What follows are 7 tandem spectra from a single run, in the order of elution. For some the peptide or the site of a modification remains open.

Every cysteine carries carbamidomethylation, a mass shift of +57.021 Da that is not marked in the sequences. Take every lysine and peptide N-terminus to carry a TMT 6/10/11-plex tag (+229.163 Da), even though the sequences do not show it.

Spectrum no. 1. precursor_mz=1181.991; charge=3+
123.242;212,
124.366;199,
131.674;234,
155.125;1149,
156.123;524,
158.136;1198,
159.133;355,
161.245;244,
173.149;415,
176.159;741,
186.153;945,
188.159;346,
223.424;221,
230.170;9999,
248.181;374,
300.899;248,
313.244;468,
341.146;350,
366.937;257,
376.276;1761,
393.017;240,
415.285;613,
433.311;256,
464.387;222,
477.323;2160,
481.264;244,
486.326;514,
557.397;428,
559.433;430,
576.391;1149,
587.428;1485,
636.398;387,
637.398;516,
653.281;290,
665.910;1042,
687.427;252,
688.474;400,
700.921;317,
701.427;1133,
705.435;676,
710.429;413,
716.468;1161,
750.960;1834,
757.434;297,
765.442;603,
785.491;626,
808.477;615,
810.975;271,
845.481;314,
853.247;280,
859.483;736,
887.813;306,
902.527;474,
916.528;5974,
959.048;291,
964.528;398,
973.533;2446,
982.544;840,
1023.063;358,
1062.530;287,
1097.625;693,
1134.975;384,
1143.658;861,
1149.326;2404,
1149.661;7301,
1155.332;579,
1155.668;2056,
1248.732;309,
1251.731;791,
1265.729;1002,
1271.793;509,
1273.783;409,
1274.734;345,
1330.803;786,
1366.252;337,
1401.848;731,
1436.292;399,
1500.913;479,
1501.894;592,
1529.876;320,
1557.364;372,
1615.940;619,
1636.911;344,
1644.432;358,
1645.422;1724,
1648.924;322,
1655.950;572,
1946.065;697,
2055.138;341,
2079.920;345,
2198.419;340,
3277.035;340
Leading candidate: KES[Phospho]KEEETSIDVAGKPNEVTK
Estimated confidence: very strong, 99%
Modified residues: phosphorylation on S3 | Explained intensity: 67% | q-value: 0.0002 | Residues the ladder does not order: S3-E7, T8-I10, P16-N17
Assignments: 376.28: y(1); 477.32: y(2); 576.39: y(3); 705.44: y(4); 916.53: y(6); 1273.78: y(7); 637.40: y(7)^2; 1330.80: y(8); 665.91: y(8)^2; 1401.85: y(9); 701.43: y(9)^2; 1500.91: y(10); 750.96: y(10)^2; 1615.94: y(11); 808.48: y(11)^2; 959.05: y(14)^2; 587.43: b(1); 716.47: b(2); 687.43: y(4)-H2O; 785.49: b(3)-H3PO4; 1271.79: b(5)-H3PO4; 636.40: b(5)-H3PO4^2; 700.92: b(6)-H3PO4^2; 1529.88: b(7)-H3PO4; 765.44: b(7)-H3PO4^2; 859.48: b(9)-H3PO4^2; 1946.07: b(11)-H3PO4; 973.53: b(11)-H3PO4^2; 1023.06: b(12)-H3PO4^2; 1265.73: b(15)-H3PO4^2; 559.43: a(1); 688.47: a(2); 1149.33: parent-H3PO4^3; 341.15: int PNE; 415.29: int GK; 486.33: int AGK; 230.17: whole tag; 1149.66: parent-H3PO4^3 iso1

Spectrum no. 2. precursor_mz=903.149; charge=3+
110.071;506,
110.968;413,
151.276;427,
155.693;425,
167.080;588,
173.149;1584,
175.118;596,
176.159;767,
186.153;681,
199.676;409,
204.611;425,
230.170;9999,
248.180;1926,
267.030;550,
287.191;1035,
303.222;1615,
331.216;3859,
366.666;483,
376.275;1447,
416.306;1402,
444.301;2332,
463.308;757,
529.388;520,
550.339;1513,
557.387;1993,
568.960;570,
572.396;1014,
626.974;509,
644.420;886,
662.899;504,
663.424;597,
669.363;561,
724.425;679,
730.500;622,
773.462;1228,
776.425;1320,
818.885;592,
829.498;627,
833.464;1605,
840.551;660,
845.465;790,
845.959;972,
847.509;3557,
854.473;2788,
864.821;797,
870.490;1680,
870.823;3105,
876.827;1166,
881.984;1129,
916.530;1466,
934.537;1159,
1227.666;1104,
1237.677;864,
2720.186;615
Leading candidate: TLLSESSSQSSKS[Phospho]PSLSSK
Estimated confidence: weak, 50%
Could also be: TLLSESSSQSS[Phospho]KSPSLSSK, very weak, 20%; TLLSESSSQS[Phospho]SKSPSLSSK, very weak, 10%; TLLSES[Phospho]SSQSSKSPSLSSK, very weak, 5%
These differ only in where the modification sits.
Assignments (first sequence): 376.28: y(1); 463.31: y(2); 550.34: y(3); 663.42: y(4); 847.51: y(6); 331.22: b(1); 444.30: b(2); 557.39: b(3); 644.42: b(4); 773.46: b(5); 829.50: y(6)-H2O; 916.53: y(7)-H3PO4; 724.43: y(10)-H3PO4^2; 881.98: b(13)-H3PO4^2; 303.22: a(1); 416.31: a(2); 529.39: a(3); 870.49: parent-H3PO4^3; 230.17: whole tag; 870.82: parent-H3PO4^3 iso1

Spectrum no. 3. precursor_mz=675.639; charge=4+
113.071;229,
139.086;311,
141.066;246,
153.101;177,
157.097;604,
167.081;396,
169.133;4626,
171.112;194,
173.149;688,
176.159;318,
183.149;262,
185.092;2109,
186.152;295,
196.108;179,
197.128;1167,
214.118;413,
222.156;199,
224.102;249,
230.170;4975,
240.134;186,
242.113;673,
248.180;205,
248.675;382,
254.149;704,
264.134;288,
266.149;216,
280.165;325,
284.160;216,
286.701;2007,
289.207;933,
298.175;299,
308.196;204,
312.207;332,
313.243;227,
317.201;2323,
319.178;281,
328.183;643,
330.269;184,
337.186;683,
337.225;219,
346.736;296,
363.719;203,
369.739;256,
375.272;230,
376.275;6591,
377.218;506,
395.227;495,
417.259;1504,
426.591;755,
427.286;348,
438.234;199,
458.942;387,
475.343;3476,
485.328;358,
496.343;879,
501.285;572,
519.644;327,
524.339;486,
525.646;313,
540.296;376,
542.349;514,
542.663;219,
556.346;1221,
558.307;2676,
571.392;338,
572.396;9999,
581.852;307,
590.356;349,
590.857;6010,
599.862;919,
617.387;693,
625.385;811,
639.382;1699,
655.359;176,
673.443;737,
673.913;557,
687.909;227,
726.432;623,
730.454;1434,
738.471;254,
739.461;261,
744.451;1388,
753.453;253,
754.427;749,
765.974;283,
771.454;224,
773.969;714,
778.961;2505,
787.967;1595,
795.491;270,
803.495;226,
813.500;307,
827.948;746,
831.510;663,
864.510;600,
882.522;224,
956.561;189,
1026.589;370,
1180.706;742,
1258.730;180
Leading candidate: SPSGPVKS[Phospho]PPLSPVGTTPVK
Estimated confidence: very strong, 99%
Modified residues: phosphorylation on S8 | Explained intensity: 71% | Residues the ladder does not order: P2-S3, S8-V14, G15-T16
Assignments: 376.28: y(1); 475.34: y(2); 572.40: y(3); 286.70: y(3)^2; 673.44: y(4); 337.23: y(4)^2; 831.51: y(6); 317.20: b(1); 501.29: b(3); 558.31: b(4); 655.36: b(5); 754.43: b(6); 556.35: b(7)^2; 813.50: y(6)-H2O; 540.30: b(4)-H2O; 1180.71: b(8)-H3PO4; 590.86: b(8)-H3PO4^2; 639.38: b(9)-H3PO4^2; 687.91: b(10)-H3PO4^2; 744.45: b(11)-H3PO4^2; 787.97: b(12)-H3PO4^2; 827.95: b(12)-H2O^2; 289.21: a(1); 726.43: a(6); 157.10: int VG; 167.08: int PS-H2O; 169.13: int PV-CO; 185.09: int PS; 197.13: int PV; 224.10: int PSG-H2O; 242.11: int PSG; 254.15: int GPV; 266.15: int SPV-H2O; 280.17: int PLS-H2O; 284.16: int SPV; 298.18: int PLS; 308.20: int PPL; 395.23: int PPLS; 438.23: int PSGPV; 795.49: int PSGPVK; 230.17: whole tag

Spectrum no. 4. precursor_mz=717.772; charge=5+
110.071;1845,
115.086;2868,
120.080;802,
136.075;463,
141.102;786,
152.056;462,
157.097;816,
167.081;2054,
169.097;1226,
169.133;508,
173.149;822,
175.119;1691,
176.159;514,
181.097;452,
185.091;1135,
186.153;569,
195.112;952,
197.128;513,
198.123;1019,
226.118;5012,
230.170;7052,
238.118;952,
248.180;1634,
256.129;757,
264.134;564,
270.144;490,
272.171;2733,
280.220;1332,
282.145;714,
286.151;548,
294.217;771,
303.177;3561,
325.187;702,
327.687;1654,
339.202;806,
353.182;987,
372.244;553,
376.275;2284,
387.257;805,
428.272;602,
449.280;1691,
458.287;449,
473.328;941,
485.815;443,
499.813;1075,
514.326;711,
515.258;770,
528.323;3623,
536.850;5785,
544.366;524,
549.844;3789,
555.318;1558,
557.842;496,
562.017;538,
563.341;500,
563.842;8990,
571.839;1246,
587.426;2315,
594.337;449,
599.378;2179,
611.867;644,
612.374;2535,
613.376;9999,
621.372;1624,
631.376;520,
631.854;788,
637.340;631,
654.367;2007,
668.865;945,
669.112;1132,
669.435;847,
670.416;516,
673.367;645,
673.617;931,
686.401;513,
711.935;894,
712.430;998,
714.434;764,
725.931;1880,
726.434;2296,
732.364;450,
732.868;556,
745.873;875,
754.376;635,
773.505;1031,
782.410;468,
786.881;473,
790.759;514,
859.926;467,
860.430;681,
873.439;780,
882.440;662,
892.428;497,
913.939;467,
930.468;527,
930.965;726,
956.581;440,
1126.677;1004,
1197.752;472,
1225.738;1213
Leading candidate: KWPQGAVPQLPPSAPATSEM[Oxidation]TTT[Phospho]PERPR
Estimated confidence: weak, 45%
Could also be: KWPQGAVPQLPPS[Phospho]APATSEM[Oxidation]TTTPERPR, very weak, 10%; KWPQGAVPQLPPSAPATS[Phospho]EM[Oxidation]TTTPERPR, very weak, 10%; KWPQGAVPQLPPSAPATSEM[Oxidation]TT[Phospho]TPERPR, very weak, 10%
These differ only in where the modification sits.
Assignments (first sequence): 175.12: y(1); 272.17: y(2); 428.27: y(3); 654.37: y(5); 327.69: y(5)^2; 587.43: b(1); 294.22: b(1)^2; 773.51: b(2); 387.26: b(2)^2; 499.81: b(4)^2; 528.32: b(5)^2; 1126.68: b(6); 563.84: b(6)^2; 1225.74: b(7); 613.38: b(7)^2; 725.93: b(9)^2; 637.34: y(5)-NH3; 913.94: y(17)-H3PO4^2; 1197.75: a(7); 238.12: int PSA-H2O; 256.13: int PSA; 264.13: int PPS-H2O; 270.14: int PAT; 282.15: int PPS; 325.19: int VPQ; 339.20: int PQL; 353.18: int PPSA; 230.17: whole tag; 726.43: b(9)^2 iso1

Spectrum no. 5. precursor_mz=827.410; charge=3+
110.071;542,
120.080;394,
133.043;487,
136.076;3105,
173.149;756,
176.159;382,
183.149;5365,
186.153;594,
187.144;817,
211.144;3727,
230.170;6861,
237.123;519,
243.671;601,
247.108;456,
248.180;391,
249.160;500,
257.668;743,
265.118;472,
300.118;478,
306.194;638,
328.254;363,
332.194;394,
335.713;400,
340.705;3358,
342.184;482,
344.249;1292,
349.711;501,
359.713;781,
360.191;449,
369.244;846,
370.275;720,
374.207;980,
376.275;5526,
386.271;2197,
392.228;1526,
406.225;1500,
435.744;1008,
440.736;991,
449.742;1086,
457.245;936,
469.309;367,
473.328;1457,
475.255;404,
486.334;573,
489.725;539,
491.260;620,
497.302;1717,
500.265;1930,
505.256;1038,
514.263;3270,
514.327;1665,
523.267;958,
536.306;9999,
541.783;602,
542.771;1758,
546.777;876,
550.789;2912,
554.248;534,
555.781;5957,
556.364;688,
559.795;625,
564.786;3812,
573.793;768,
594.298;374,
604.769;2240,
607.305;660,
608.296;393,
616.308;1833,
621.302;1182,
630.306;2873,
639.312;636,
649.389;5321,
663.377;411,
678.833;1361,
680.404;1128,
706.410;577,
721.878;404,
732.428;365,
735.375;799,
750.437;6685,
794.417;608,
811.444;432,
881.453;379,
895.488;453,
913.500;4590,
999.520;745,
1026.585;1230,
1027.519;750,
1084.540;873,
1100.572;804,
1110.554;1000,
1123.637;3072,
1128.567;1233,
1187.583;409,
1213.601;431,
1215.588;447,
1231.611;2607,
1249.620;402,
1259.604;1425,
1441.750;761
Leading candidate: RQPS[Phospho]MSETMPLYTLCK
Estimated confidence: strong, 95%
Modified residues: phosphorylation on S4 | Explained intensity: 64% | Residues the ladder does not order: S4-M9
Assignments: 376.28: y(1); 536.31: y(2); 649.39: y(3); 750.44: y(4); 913.50: y(5); 1026.59: y(6); 1123.64: y(7); 386.27: b(1); 514.33: b(2); 257.67: b(2)^2; 306.19: b(3)^2; 732.43: y(4)-H2O; 895.49: y(5)-H2O; 497.30: b(2)-NH3; 680.40: b(4)-H3PO4; 340.71: b(4)-H3PO4^2; 811.44: b(5)-H3PO4; 406.23: b(5)-H3PO4^2; 449.74: b(6)-H3PO4^2; 489.73: b(6)-H2O^2; 1027.52: b(7)-H3PO4; 514.26: b(7)-H3PO4^2; 554.25: b(7)-H2O^2; 1128.57: b(8)-H3PO4; 564.79: b(8)-H3PO4^2; 604.77: b(8)-H2O^2; 1259.60: b(9)-H3PO4; 630.31: b(9)-H3PO4^2; 678.83: b(10)-H3PO4^2; 735.38: b(11)-H3PO4^2; 486.33: a(2); 183.15: int PL-CO; 211.14: int PL; 237.12: int YT-CO; 247.11: int YT-H2O; 265.12: int YT; 342.18: int MPL; 374.21: int PLY; 475.26: int PLYT; 133.04: imm C(cam); 136.08: imm Y; 230.17: whole tag

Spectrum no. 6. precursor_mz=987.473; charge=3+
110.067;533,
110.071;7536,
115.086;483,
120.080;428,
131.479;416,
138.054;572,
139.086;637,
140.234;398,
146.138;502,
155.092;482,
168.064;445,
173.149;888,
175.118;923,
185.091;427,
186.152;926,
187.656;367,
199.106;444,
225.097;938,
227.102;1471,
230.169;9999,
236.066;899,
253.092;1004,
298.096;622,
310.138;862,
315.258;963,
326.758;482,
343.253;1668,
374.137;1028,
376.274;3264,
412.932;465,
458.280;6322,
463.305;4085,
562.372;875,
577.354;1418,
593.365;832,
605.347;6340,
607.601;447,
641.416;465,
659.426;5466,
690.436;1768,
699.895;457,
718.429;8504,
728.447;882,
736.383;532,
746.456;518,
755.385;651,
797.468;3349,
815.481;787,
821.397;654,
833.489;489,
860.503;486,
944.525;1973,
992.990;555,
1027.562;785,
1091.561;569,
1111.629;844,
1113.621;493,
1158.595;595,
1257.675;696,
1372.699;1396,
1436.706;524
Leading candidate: LDFLPEM[Oxidation]MVDHCS[Phospho]LNSSPVSK
Estimated confidence: strong, 85%
Could also be: LDFLPEMM[Oxidation]VDHCS[Phospho]LNSSPVSK, very weak, 5%; LDFLPEM[Oxidation]MVDHCSLNS[Phospho]SPVSK, very weak, 5%
These differ only in where the modification sits.
Modified residues: oxidation on M7 and phosphorylation on S13 | Explained intensity: 82% | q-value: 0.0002 | Residues the ladder does not order: M8-N15
Assignments (first sequence): 376.27: y(1); 463.31: y(2); 562.37: y(3); 659.43: y(4); 746.46: y(5); 833.49: y(6); 343.25: b(1); 458.28: b(2); 605.35: b(3); 718.43: b(4); 815.48: b(5); 944.53: b(6); 1091.56: b(7); 641.42: y(4)-H2O; 728.45: y(5)-H2O; 797.47: b(5)-H2O; 1027.56: b(7)-CH4SO; 1158.60: b(8)-CH4SO; 1257.68: b(9)-CH4SO; 1372.70: b(10)-CH4SO; 315.26: a(1); 577.35: a(3); 690.44: a(4); 185.09: int SP; 199.11: int PE-CO; 225.10: int DH-CO; 227.10: int PE; 253.09: int DH; 298.10: int HC; 374.14: int PEM[Oxidation]; 110.07: imm H; 120.08: imm F; 230.17: whole tag

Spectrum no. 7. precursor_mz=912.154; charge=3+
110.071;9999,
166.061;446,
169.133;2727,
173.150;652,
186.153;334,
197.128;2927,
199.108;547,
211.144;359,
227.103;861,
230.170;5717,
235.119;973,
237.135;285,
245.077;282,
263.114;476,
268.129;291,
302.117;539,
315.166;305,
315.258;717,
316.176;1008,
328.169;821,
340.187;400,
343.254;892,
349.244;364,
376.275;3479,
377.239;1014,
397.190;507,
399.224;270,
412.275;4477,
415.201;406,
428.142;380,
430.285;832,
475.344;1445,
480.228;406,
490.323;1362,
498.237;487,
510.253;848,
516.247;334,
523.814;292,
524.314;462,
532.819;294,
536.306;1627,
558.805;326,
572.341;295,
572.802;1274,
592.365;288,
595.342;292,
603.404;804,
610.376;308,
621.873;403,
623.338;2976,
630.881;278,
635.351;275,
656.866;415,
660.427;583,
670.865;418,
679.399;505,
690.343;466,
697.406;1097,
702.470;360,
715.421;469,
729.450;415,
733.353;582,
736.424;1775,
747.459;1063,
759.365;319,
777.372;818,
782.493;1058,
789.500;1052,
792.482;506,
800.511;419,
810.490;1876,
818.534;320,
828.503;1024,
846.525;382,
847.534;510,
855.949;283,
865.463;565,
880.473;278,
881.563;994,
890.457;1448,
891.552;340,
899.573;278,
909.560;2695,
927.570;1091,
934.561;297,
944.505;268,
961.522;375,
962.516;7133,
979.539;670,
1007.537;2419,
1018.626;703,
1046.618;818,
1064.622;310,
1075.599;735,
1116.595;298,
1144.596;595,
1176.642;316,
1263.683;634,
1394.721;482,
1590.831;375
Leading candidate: LS[Phospho]PTSLVHPVMSTLPELSCK
Estimated confidence: strong, 90%
Modified residues: phosphorylation on S2 | Explained intensity: 72% | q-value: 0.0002 | Residues the ladder does not order: P3-V7, P9-V10
Assignments: 376.28: y(1); 536.31: y(2); 623.34: y(3); 736.42: y(4); 865.46: y(5); 962.52: y(6); 1075.60: y(7); 1176.64: y(8); 1263.68: y(9); 1394.72: y(10); 1590.83: y(12); 343.25: b(1); 510.25: b(2); 1007.54: b(7); 1144.60: b(8); 572.80: b(8)^2; 670.87: b(10)^2; 944.51: y(6)-H2O; 855.95: y(13)-NH3^2; 961.52: y(15)-H2O^2; 412.28: b(2)-H3PO4; 610.38: b(4)-H3PO4; 690.34: b(4)-H2O; 697.41: b(5)-H3PO4; 777.37: b(5)-H2O; 810.49: b(6)-H3PO4; 890.46: b(6)-H2O; 909.56: b(7)-H3PO4; 1046.62: b(8)-H3PO4; 523.81: b(8)-H3PO4^2; 572.34: b(9)-H3PO4^2; 621.87: b(10)-H3PO4^2; 315.26: a(1); 979.54: a(7); 1116.60: a(8); 169.13: int PV-CO; 197.13: int PV; 199.11: int PT; 211.14: int LP; 227.10: int PE; 235.12: int HP; 237.14: int VH; 328.17: int PVM; 340.19: int LPE; 399.22: int PTSL; 415.20: int PVMS; 516.25: int PVMST; 635.35: int PTSLVH; 110.07: imm H; 230.17: whole tag

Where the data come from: Sample organism: Homo sapiens. Cell lysates digested, labelled with tandem mass tags, phosphopeptides enriched by immobilized metal affinity chromatography (stepwise elution fractions); LC-MS/MS on a Q Exactive with MS2-based TMT quantitation. enzyme=trypsin. Spectra were acquired on Q Exactive.